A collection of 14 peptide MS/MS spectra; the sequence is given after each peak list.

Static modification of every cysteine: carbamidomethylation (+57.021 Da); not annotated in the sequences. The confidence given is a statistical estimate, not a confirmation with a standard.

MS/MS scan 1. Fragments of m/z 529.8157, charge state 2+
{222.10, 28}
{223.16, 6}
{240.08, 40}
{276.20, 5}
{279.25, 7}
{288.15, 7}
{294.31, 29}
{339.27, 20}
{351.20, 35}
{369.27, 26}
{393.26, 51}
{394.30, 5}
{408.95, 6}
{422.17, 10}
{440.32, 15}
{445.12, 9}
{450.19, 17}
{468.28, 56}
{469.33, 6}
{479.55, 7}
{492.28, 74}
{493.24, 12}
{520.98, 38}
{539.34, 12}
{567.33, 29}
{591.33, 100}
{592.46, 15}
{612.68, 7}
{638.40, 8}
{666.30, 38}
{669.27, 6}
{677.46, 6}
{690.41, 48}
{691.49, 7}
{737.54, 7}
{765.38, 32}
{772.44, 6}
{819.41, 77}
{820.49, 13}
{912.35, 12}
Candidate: (pyro)-QKEVVVVFK
Probability correct: 0.99
Formula: C51H83N11O13
Protein's organism: Oryza sativa
Fragment assignments:
b2-18	222.10
b2	240.08
y2-18	276.20
y2	294.31
b3-18	351.20
b3	369.27
y3	393.26
y3 isotope	394.30
b4-18	450.19
b4	468.28
b4 isotope	469.33
y4	492.28
y4 isotope	493.24
precursor-18(2+)	520.98
b5	567.33
y5	591.33
y5 isotope	592.46
a6	638.40
b6	666.30
y6	690.41
y6 isotope	691.49
b7	765.38
y7	819.41
y7 isotope	820.49
b8	912.35

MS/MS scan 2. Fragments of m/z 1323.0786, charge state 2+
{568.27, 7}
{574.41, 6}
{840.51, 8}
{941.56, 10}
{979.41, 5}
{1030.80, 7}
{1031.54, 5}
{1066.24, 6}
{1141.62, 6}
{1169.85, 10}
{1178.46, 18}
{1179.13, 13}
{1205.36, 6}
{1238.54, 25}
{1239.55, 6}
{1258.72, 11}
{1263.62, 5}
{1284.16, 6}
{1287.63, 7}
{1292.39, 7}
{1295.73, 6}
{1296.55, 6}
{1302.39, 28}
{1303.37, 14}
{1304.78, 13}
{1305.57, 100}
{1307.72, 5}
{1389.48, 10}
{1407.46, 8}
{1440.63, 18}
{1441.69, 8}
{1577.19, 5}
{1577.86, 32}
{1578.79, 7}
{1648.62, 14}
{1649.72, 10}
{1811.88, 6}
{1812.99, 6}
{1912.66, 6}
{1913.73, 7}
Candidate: ECPQAFTYAHDSPSLTHECAAPR
Probability correct: 0.99
Formula: C112H165N33O38S2
Protein's organism: Oryza sativa
Fragment assignments:
b5-18	568.27
y5	574.41
y7	840.51
y8	941.56
b8-18	979.41
y19(2+)	1066.24
y10	1141.62
y21(2+) or b21-18(2+)	1178.46
b10	1205.36
y11	1238.54
y11 isotope	1239.55
y22(2+)	1258.72
a11	1292.39
b11-18	1302.39
b11-18 isotope	1303.37
y12-18	1307.72
b12-18	1389.48
b12	1407.46
y13	1440.63
y13 isotope	1441.69
y14	1577.86
y14 isotope	1578.79
y15	1648.62
y15 isotope	1649.72
y16	1811.88
y16 isotope	1812.99
y17	1912.66
y17 isotope	1913.73

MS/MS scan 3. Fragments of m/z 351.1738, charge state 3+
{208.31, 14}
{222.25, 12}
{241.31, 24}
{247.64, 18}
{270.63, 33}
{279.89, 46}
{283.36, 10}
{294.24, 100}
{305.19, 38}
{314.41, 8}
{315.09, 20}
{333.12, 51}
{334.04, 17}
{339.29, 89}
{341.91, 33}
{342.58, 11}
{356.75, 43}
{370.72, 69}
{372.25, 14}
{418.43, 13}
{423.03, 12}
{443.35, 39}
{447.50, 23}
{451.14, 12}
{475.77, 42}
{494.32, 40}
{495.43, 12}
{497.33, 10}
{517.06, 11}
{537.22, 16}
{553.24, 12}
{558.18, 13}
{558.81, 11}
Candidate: GKADADAEFK
Probability correct: 0.99
Formula: C45H70N12O17
Fragment assignments:
b5(2+)	222.25
y4(2+)	247.64
b6(2+)	279.89
y2	294.24
y5(2+)	305.19
b4	372.25
b5	443.35
y4	494.32
y4 isotope	495.43

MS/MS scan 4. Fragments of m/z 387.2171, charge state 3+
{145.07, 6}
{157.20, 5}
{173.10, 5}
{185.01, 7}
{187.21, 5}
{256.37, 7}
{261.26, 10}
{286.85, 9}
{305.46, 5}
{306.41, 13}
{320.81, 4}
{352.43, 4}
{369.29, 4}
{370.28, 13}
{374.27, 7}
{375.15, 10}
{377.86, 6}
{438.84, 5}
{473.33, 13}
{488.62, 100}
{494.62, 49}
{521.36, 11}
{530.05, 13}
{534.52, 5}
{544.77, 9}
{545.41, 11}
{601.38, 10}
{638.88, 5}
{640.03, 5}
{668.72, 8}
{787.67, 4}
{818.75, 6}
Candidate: ALVHAFFAQR
Probability correct: 0.99
Formula: C55H82N16O12
Fragment assignments:
b2	185.01
a3	256.37
y4(2+)	261.26
y6(2+)	370.28
y3	374.27
y7(2+)	438.84
y8(2+)	488.62
y4	521.36
y9(2+)	544.77

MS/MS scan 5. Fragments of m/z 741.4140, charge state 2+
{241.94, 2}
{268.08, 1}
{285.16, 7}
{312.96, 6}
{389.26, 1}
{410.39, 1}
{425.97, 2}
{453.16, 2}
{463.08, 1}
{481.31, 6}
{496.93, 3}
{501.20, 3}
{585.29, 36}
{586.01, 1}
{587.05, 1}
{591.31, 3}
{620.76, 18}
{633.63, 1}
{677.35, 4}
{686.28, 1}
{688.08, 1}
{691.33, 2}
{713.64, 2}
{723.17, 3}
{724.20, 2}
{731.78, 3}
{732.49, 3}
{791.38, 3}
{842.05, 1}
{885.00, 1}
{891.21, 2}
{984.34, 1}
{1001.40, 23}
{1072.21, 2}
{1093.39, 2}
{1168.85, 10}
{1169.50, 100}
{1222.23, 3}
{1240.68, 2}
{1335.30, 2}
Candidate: AGLAPAPLSISDELK
Probability correct: 0.99
Formula: C66H112N16O22
Fragment assignments:
b3	241.94
a4	285.16
b4	312.96
a6	453.16
b6	481.31
y9(2+)	501.20
y11(2+)	585.29
y5	591.31
y12(2+)	620.76
y13(2+)	677.35
precursor-18(2+)	732.49
y7	791.38
y9	1001.40
y11	1169.50
y12	1240.68

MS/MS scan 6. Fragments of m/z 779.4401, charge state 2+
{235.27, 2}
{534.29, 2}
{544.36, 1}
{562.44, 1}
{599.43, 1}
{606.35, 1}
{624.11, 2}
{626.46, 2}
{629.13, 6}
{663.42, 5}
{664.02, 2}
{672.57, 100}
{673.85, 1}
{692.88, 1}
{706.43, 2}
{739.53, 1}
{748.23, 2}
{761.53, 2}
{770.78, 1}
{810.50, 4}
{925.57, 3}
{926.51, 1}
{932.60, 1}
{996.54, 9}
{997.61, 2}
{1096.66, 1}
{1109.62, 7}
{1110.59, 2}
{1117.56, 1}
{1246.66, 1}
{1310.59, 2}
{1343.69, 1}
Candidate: TIPHLADAIHAAVTK
Probability correct: 0.99
Formula: C70H116N20O20
Protein's organism: Oryza sativa
Fragment assignments:
a5	534.29
y6	626.46
y13-18(2+)	663.42
y13(2+)	672.57
y8	810.50
y9	925.57
y9 isotope	926.51
y10	996.54
y10 isotope	997.61
y11	1109.62
y11 isotope	1110.59

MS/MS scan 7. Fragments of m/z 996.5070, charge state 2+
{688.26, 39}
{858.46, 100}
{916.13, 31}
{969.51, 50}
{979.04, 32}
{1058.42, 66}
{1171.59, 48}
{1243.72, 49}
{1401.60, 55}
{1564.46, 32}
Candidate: EANLYTEIAEGIHAYGIK
Probability correct: 0.90
Formula: C90H138N22O29
Fragment assignments:
y6	688.26
y8	858.46
y10	1058.42
y11	1171.59
y13	1401.60

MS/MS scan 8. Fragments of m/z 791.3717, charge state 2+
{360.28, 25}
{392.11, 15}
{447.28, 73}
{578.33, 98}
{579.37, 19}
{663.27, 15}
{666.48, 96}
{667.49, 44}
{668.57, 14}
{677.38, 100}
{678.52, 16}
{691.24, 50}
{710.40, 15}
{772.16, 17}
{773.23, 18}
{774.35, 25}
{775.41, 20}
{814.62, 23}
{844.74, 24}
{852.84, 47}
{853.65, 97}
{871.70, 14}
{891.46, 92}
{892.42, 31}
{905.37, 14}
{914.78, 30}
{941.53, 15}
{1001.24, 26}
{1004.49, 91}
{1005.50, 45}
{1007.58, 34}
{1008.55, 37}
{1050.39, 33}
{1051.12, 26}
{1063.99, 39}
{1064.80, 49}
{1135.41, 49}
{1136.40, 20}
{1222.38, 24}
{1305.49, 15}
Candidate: FEDWLVDVMSGQR
Probability correct: 0.99
Formula: C70H104N18O22S
Fragment assignments:
y3	360.28
b3	392.11
y4	447.28
y5 or b4	578.33
a5	663.27
y6	677.38
y6 isotope	678.52
b5	691.24
y7-18	774.35
y8	891.46
y8 isotope	892.42
b7	905.37
y9 or b8	1004.49
b9	1135.41
b9 isotope	1136.40
b10	1222.38
y11	1305.49

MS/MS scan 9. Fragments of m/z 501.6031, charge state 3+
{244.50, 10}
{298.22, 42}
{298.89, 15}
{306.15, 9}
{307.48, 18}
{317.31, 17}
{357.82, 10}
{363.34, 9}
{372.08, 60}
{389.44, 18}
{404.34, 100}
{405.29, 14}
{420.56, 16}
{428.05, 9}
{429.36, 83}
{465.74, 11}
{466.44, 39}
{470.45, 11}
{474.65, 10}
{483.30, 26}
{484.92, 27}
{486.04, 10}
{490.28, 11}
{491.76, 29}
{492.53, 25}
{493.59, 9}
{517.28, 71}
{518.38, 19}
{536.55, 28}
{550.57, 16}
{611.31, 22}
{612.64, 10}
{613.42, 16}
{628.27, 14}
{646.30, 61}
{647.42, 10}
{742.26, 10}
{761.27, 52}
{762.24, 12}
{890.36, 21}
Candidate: RSQKLEDELSAAR
Probability correct: 0.99
Formula: C61H107N21O23
Fragment assignments:
b5(2+)	307.48
y3	317.31
b3 or b6(2+)	372.08
y4	404.34
y4 isotope	405.29
b7(2+)	429.36
b4-17	483.30
b8-18(2+)	484.92
y5	517.28
y5 isotope	518.38
b9(2+)	550.57
b5	613.42
y6	646.30
y6 isotope	647.42
b6	742.26
y7	761.27
y7 isotope	762.24
y8	890.36

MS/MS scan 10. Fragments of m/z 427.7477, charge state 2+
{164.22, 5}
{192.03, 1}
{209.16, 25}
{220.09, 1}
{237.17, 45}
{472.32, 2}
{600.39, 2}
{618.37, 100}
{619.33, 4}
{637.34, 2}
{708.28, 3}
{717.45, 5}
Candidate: HVPGFVAK
Probability correct: 0.99
Formula: C41H63N11O9
Fragment assignments:
a2	209.16
b2	237.17
y6-18	600.39
y6	618.37
b6	637.34
b7	708.28
y7	717.45

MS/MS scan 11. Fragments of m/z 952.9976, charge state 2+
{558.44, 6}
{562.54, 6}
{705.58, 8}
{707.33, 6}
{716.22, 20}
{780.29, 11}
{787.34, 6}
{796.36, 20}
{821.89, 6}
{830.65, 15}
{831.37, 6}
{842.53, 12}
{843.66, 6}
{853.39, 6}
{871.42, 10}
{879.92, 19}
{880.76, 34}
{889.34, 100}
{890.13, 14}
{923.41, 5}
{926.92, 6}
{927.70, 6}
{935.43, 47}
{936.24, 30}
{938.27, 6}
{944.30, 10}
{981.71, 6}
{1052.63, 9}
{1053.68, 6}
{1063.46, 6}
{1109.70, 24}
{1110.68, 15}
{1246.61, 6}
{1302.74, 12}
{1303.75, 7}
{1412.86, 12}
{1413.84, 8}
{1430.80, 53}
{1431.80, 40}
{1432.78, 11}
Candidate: MNTKPSHGPIHFRSPAK
Probability correct: 0.99
Formula: C84H133N27O22S
Fragment assignments:
y5	558.44
y6	705.58
y13(2+)	716.22
y14(2+)	780.29
b7	796.36
y15(2+)	830.65
y7	842.53
y7 isotope	843.66
b8	853.39
b16(2+)	879.92
precursor-18(2+)	944.30
y9	1052.63
y9 isotope	1053.68
b10	1063.46
y10	1109.70
y10 isotope	1110.68
y11	1246.61
y13-18	1412.86
y13	1430.80
y13 isotope	1431.80

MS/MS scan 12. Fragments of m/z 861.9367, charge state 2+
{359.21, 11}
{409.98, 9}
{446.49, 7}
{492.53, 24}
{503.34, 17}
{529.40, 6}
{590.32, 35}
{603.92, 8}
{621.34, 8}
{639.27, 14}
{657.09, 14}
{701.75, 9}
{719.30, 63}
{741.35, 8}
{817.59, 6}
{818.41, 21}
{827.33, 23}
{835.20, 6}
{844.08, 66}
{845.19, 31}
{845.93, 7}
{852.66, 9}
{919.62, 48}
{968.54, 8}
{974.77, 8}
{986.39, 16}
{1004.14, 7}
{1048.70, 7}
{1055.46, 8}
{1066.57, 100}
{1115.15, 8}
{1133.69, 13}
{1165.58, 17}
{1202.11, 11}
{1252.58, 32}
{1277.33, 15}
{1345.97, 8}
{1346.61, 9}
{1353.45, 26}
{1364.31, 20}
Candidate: IGAQTSVFTVESGSPSR
Probability correct: 0.99
Formula: C73H119N21O27
Fragment assignments:
y3	359.21
y8(2+)	409.98
y5	503.34
y6	590.32
b7-18	639.27
b7	657.09
y7	719.30
y14(2+)	741.35
y8	818.41
y9	919.62
b10-18	986.39
y10-18	1048.70
y10	1066.57
b11	1133.69
y11	1165.58
y12	1252.58
b14-18	1346.61
y13	1353.45

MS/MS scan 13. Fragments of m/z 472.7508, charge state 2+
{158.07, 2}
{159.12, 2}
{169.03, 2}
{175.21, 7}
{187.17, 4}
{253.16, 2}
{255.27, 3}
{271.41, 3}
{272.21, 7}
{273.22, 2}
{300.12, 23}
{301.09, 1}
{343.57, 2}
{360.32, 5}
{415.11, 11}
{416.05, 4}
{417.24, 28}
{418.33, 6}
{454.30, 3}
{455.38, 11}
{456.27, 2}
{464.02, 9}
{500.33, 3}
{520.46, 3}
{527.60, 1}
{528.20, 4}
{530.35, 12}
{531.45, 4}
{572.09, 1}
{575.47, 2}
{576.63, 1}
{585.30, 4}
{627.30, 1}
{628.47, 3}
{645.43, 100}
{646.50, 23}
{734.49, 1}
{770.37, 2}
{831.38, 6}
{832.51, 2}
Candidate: LWDLGGQR
Probability correct: 0.99
Formula: C42H65N13O12
Protein's organism: Oryza sativa
Fragment assignments:
y1	175.21
a2	272.21
b2	300.12
y3	360.32
b3	415.11
b3 isotope	416.05
y4	417.24
y4 isotope	418.33
precursor-18(2+)	464.02
a4	500.33
b4	528.20
y5	530.35
y5 isotope	531.45
b5	585.30
y6	645.43
y6 isotope	646.50
y7	831.38
y7 isotope	832.51

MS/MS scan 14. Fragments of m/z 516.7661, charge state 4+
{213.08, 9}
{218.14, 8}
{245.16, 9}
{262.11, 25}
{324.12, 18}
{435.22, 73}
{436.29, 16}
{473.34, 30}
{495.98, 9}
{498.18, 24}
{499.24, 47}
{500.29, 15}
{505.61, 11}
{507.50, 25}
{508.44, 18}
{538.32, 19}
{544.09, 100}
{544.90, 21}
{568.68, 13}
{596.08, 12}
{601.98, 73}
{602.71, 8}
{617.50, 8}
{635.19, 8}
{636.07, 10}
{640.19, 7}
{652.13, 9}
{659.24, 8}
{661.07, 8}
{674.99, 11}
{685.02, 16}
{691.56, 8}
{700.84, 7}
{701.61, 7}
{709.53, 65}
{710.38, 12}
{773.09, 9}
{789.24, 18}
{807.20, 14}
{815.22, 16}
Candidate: FNVVQTGVHHALNPDPYR
Probability correct: 0.90
Formula: C93H138N28O26
Fragment assignments:
y3(2+)	218.14
b2-17	245.16
b2	262.11
y5(2+)	324.12
y3	435.22
y3 isotope	436.29
y8(2+) or b13(3+)	473.34
b15(3+)	544.09
b11(2+)	596.08
y16(3+)	601.98
b13(2+)	709.53

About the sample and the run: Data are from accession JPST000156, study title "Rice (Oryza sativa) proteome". Species sampled: Oryza sativa. Tryptic digests of cultured rice cell proteins, optionally fractionated by SCX or IEF; nanoLC-MS/MS on an LTQ Orbitrap hybrid ion trap-orbitrap. Protease used: trypsin. Tandem mass spectra were obtained on LTQ Orbitrap. Fragment masses are of low resolution, good to about 0.5 m/z.